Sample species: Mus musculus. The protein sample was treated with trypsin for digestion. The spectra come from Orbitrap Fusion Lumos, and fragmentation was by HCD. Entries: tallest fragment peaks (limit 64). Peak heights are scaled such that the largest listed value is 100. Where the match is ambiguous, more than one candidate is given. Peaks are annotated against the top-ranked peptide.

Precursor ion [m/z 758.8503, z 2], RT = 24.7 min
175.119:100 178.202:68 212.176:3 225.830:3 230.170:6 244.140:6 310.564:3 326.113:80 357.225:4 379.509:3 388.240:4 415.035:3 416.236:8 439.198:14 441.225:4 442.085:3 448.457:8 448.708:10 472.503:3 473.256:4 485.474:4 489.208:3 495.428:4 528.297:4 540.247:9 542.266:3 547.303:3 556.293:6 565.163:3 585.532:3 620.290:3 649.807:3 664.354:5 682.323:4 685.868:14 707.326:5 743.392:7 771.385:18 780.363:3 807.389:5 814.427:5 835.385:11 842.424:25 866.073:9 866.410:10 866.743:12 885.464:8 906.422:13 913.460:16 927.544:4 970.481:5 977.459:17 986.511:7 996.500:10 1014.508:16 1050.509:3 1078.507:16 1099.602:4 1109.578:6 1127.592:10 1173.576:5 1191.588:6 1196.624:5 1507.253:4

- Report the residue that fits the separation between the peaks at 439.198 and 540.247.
  The step is 101.049; threonine (T) has residue mass 101.048 and matches it.

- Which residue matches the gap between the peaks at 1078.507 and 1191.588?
  Observed 113.081, residue mass 113.084, matched to leucine or isoleucine (L/I).

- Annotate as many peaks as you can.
  y1 +R = 175.119, y2 +C(+47.98) = 326.113, y3 +I = 439.198, y4 +T = 540.247, y6 +AA = 682.323, b2 +(+229.16)-GE = 416.236, b3 +G = 473.256, b4 +M(+15.99) = 620.290, b5 +S = 707.326, b6 +Q = 835.385, b7 +A = 906.422, b8 +A = 977.459, b9 +T = 1078.507, b10 +I = 1191.588, b4-CH4SO = 556.293, b6-CH4SO = 771.385, b7-CH4SO = 842.424, b8-CH4SO = 913.460, b9-CH4SO = 1014.508, b10-CH4SO = 1127.592, b10-H2O = 1173.576, a2 = 388.240, a6 = 807.389, a9 = 1050.509, tag ion = 230.170

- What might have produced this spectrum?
  (+229.16)-GEGM(+15.99)SQAATIC(+47.98)R - 0.90